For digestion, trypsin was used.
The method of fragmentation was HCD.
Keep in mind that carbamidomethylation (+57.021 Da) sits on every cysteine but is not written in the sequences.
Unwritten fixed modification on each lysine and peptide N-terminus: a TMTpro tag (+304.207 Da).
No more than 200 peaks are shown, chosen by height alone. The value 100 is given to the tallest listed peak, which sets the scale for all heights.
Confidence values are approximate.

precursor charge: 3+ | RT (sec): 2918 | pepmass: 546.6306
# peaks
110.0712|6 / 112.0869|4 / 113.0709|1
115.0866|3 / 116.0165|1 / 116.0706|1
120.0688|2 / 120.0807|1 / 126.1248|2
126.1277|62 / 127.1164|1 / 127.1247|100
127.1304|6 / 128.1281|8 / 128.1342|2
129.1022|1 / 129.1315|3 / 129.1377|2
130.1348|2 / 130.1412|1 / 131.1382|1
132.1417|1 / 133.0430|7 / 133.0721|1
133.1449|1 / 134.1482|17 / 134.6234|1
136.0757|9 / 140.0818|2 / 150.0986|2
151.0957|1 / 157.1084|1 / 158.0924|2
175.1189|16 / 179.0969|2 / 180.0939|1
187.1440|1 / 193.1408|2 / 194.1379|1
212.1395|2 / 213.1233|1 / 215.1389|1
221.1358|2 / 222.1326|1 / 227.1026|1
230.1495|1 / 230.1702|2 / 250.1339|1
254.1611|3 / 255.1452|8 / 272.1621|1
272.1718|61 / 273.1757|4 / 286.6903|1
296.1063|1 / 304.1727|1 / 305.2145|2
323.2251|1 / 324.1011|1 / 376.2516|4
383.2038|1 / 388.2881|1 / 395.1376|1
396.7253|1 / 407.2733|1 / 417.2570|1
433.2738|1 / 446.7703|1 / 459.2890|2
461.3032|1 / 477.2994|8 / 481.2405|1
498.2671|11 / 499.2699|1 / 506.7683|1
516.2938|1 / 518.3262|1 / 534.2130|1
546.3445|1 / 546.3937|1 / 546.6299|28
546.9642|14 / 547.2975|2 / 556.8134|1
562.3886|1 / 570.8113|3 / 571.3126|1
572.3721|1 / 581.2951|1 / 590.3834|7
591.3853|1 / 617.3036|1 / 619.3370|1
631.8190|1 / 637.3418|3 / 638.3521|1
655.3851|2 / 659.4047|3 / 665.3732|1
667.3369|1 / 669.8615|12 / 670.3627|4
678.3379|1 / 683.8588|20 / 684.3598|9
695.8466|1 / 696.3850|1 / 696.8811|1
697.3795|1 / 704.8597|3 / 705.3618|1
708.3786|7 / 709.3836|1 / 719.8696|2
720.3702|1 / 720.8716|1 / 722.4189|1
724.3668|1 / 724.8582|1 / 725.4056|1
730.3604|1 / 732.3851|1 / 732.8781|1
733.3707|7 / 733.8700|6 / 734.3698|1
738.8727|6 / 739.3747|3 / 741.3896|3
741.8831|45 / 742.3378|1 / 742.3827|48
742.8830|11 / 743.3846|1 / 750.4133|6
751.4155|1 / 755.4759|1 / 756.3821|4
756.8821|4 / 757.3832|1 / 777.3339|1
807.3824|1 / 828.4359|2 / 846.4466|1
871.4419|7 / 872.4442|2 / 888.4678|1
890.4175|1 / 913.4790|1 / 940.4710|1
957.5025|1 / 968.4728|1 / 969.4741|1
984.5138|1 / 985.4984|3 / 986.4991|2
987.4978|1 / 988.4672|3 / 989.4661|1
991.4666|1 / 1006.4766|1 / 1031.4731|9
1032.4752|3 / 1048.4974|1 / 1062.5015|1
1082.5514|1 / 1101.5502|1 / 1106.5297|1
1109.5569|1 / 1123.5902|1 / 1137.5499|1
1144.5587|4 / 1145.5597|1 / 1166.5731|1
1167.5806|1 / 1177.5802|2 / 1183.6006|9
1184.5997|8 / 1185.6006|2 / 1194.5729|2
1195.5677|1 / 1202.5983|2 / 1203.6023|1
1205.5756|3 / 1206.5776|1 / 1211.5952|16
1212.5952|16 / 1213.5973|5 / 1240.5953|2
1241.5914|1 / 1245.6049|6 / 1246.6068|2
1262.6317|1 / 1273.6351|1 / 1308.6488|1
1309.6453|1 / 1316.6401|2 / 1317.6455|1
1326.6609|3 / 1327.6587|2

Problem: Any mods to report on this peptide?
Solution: No, there is none to report.

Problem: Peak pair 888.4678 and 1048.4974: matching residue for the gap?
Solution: A gap of 160.0296 fits cysteine (C) with carbamidomethylation, residue mass 160.0306.

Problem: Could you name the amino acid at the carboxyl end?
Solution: Arginine (R)

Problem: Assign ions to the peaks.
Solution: 112.0869 immonium R-NH3; 126.1248 reporter; 126.1277 reporter; 127.1247 reporter; 127.1304 reporter; 128.1281 reporter; 128.1342 reporter; 129.1315 reporter; 129.1377 reporter; 130.1348 reporter; 130.1412 reporter; 131.1382 reporter; 132.1417 reporter; 133.0430 immonium C(cam); 133.1449 reporter; 134.1482 reporter; 136.0757 immonium Y; 157.1084 y1-H2O; 158.0924 y1-NH3; 175.1189 y1; 187.1440 internal TL-CO; 215.1389 internal TL; 227.1026 internal PE; 254.1611 y2-H2O; 255.1452 y2-NH3; 272.1718 y2; 273.1757 y2 M+1; 296.1063 internal CY-CO; 305.2145 whole tag; 324.1011 internal CY; 376.2516 b1; 383.2038 y3-H2O; 395.1376 internal CYA; 459.2890 b2-H2O; 477.2994 b2; 481.2405 y4-NH3; 498.2671 y4; 499.2699 y4 M+1; 546.6299 precursor^3; 546.9642 precursor^3 M+1; 547.2975 precursor^3 M+2; 562.3886 a3; 570.8113 b7^2; 571.3126 b7^2 M+1; 572.3721 b3-H2O; 581.2951 y9^2; 590.3834 b3; 591.3853 b3 M+1; 619.3370 b8^2; 631.8190 y10^2; 637.3418 y5-NH3; 683.8588 b9^2; 684.3598 b9^2 M+1; 708.3786 y6-NH3; 709.3836 y6-NH3 M+1; 722.4189 a4; 725.4056 y6; 732.3851 b10^2; 750.4133 b4; 751.4155 b4 M+1; 871.4419 y7-NH3; 872.4442 y7-NH3 M+1; 888.4678 y7; 913.4790 b5; 984.5138 b6; 1031.4731 y8-NH3; 1032.4752 y8-NH3 M+1; 1048.4974 y8; 1123.5902 b7-NH3; 1144.5587 y9-NH3; 1145.5597 y9-NH3 M+1; 1245.6049 y10-NH3; 1246.6068 y10-NH3 M+1; 1262.6317 y10

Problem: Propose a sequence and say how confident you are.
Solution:
#1 ATLCYARPEPR | near certain, 99%

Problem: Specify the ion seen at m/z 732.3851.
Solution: The ion b10^2 accounts for m/z 732.3851: the first 10 residues (ATLCYARPEP), charge 2+.

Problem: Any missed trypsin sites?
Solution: No.